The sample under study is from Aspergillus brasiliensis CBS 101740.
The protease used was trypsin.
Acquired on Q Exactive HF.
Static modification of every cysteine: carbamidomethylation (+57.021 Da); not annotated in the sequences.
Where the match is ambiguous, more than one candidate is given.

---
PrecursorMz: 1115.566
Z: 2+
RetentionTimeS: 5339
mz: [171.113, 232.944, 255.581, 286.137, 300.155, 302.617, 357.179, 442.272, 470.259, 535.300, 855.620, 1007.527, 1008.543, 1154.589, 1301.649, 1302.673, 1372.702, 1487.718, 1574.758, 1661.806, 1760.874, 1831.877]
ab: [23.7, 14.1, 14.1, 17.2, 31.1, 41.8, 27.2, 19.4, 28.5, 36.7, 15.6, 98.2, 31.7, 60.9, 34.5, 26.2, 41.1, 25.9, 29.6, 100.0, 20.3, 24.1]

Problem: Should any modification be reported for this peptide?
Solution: None to report.

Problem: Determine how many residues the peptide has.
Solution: Residues: 20.

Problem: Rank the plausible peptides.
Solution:
1) LGEVAVSSDAFFPFIDNVFR, 99%

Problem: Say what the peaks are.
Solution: 1661.806 (y14+), 1007.527 (y8+), 1154.589 (y9+), 1372.702 (y11+), 535.300 (y4+), 1301.649 (y10+), 300.155 (b3+), 1574.758 (y13+), 470.259 (b5+), 357.179 (internal-GEVA), 1487.718 (y12+), 1831.877 (y16+), 171.113 (b2+), 1760.874 (y15+), 286.137 (internal-GEV)